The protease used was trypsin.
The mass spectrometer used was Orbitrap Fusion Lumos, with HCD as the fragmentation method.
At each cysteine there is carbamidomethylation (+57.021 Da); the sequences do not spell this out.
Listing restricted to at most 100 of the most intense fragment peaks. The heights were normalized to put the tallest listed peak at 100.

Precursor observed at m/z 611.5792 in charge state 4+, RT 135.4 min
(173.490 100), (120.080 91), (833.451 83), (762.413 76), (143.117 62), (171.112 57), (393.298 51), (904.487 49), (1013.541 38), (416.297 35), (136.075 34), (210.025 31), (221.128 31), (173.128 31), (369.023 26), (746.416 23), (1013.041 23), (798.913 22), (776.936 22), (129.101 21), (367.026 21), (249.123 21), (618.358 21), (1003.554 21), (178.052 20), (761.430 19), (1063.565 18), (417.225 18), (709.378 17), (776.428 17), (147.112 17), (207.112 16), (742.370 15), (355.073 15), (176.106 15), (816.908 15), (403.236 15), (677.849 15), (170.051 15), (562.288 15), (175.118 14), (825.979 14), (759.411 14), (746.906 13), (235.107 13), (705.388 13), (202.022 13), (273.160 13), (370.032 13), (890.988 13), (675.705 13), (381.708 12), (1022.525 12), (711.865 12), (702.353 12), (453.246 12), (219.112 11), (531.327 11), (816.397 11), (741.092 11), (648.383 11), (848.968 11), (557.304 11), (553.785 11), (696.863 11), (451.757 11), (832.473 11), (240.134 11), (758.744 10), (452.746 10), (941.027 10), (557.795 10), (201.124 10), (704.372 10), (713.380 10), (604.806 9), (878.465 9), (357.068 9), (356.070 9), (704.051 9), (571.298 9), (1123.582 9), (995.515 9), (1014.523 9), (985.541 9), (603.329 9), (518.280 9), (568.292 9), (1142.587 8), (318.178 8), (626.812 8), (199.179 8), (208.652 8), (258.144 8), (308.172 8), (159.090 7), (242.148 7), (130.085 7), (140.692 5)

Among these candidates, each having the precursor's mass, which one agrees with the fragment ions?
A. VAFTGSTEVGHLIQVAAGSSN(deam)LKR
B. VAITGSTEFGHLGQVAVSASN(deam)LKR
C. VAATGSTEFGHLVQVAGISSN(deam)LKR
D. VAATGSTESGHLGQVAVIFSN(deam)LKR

VAFTGSTEVGHLIQVAAGSSN(deam)LKR, listed as A. b and y ion matches: 23 for A, 8 for B, 10 for C and 9 for D.

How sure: near certain
Peak labels: 120.08 = imm. F; 833.45 = y8; 762.41 = y7; 143.12 = a2; 171.11 = b2; 904.49 = y9; 1013.54 = y20++ iso1; 416.30 = y3; 221.13 = internal-FT-CO; 1013.04 = y20++; 776.94 = y15++ iso1; 249.12 = internal-FT; 618.36 = y5; 1003.55 = y10; 1063.57 = y21++; 417.23 = y8++; 709.38 = y21+++; 776.43 = y15++; 175.12 = y1; 825.98 = y16++; 705.39 = y6; 675.71 = y20+++; 381.71 = y7++; 711.87 = b14-H2O++; 453.25 = y9++ iso1; 219.11 = internal-AF; 531.33 = y4; 557.30 = y11-H2O++; 452.75 = y9++; 941.03 = y18++; 557.80 = y11-NH3++; 1014.52 = b21++; 985.54 = y10-H2O; 318.18 = b3; 208.65 = y3++; 308.17 = internal-GHL; 242.15 = internal-IQ